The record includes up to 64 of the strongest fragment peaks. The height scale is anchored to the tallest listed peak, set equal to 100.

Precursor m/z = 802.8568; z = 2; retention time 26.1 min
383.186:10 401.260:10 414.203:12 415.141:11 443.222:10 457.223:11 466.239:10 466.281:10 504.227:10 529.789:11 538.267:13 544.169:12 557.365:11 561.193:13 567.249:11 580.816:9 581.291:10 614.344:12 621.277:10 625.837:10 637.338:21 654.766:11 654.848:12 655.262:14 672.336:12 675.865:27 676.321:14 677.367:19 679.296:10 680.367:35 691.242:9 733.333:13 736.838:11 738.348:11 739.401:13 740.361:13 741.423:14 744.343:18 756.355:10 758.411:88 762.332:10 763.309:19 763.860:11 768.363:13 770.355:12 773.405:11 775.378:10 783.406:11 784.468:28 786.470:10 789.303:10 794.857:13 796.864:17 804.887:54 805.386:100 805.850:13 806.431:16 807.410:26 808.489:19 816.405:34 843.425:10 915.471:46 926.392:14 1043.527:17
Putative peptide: [Delta:H(2)C(2)]-EGDSM[Oxidation]QVDSPAAVEK (0.35)
Neutral mass: 1603.699 Da
Explained peaks:
- b4, 415.14
- b5-H2O, 544.17
- y6, 614.34
- b7, 789.30
- y8, 816.41
- y9, 915.47
- y10, 1043.53

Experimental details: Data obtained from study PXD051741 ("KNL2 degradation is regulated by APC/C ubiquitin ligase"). The sample analysed here came from Arabidopsis thaliana. The sample: extract: IgG bead affinity purification, in-gel tryptic digest. Digestion protease: trypsin. The experiment used maXis as its mass spectrometer.